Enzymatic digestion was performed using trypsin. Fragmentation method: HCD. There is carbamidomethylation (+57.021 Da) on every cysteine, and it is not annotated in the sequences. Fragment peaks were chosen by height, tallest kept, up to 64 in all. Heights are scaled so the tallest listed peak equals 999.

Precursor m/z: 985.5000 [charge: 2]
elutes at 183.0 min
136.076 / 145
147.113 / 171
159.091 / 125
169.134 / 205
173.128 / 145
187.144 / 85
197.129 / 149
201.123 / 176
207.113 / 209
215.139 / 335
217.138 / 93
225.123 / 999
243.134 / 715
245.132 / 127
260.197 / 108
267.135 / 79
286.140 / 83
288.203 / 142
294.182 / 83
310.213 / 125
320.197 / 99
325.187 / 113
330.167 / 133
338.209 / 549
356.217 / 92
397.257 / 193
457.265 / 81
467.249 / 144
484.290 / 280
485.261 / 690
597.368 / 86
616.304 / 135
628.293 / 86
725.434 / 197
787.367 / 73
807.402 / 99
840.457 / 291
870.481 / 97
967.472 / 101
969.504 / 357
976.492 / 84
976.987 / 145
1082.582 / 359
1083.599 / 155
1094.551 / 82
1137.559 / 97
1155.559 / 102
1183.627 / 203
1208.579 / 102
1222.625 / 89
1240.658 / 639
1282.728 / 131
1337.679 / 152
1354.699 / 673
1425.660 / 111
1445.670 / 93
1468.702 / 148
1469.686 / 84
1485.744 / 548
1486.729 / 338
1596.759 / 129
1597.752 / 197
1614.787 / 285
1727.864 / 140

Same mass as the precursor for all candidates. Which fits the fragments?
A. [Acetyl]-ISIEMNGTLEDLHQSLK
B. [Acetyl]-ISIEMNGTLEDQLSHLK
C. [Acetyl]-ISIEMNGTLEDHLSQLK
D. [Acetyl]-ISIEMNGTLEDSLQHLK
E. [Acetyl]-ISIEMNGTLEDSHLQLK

Best fit: B

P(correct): 99%
Assignments: 147.11 [y1]; 260.20 [y2]; 397.26 [y3]; 484.29 [y4]; 597.37 [y5]; 725.43 [y6]; 840.46 [y7]; 969.50 [y8]; 1082.58 [y9]; 1183.63 [y10]; 1240.66 [y11]; 1354.70 [y12]; 1485.74 [y13]; 1614.79 [y14]; 1727.86 [y15]; 243.13 [b2]; 356.22 [b3]; 485.26 [b4]; 616.30 [b5]; 787.37 [b7]; 1486.73 [b13]; 1222.63 [y11-H2O]; 1337.68 [y12-NH3]; 1596.76 [y14-H2O]; 1597.75 [y14-NH3]; 225.12 [b2-H2O]; 338.21 [b3-H2O]; 467.25 [b4-H2O]; 1468.70 [b13-H2O]; 1469.69 [b13-NH3]; 215.14 [a2]; 457.27 [a4]; 976.49 [parent-H2O++]; 976.99 [parent-NH3++]; 173.13 [internal SI-CO]; 201.12 [internal SI]; 330.17 [internal SIE]